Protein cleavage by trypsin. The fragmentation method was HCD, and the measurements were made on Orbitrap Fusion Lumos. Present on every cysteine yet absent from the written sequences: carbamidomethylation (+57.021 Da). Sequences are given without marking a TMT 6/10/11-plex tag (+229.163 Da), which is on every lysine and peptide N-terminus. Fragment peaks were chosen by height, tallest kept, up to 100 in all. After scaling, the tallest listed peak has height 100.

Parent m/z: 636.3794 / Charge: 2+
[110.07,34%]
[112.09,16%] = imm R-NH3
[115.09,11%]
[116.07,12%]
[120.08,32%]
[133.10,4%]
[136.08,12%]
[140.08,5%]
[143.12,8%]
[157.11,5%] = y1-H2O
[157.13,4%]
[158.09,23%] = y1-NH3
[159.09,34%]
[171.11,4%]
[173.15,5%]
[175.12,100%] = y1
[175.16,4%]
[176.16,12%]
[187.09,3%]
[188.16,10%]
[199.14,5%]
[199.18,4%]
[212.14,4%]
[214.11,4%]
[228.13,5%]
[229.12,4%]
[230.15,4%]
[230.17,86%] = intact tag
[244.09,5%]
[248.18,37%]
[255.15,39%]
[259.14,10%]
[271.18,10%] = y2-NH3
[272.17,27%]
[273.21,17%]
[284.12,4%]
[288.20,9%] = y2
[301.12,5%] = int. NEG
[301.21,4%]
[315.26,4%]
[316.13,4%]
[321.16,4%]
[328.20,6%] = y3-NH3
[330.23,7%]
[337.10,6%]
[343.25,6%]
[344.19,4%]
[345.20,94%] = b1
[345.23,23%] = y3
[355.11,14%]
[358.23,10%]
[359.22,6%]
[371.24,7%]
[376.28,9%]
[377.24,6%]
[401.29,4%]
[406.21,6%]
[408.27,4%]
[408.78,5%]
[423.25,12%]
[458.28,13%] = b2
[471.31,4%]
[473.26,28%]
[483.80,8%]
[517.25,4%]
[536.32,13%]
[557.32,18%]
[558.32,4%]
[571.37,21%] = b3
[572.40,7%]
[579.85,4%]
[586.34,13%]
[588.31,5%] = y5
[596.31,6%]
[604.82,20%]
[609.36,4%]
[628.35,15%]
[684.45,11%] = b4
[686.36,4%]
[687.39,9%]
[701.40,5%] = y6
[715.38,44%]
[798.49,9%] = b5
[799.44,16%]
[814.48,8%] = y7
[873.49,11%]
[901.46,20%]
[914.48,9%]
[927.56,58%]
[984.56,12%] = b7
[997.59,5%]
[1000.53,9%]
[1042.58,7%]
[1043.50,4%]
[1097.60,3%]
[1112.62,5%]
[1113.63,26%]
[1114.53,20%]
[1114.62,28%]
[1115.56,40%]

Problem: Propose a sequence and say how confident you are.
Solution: N(+0.98)ILLNEGIR
Estimated confidence: very strong

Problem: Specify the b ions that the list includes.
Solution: b1, b2, b3, b4, b5 and b7.

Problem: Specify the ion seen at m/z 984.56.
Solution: m/z 984.56 is b7: the first 7 residues (NILLNEG), charge 1+.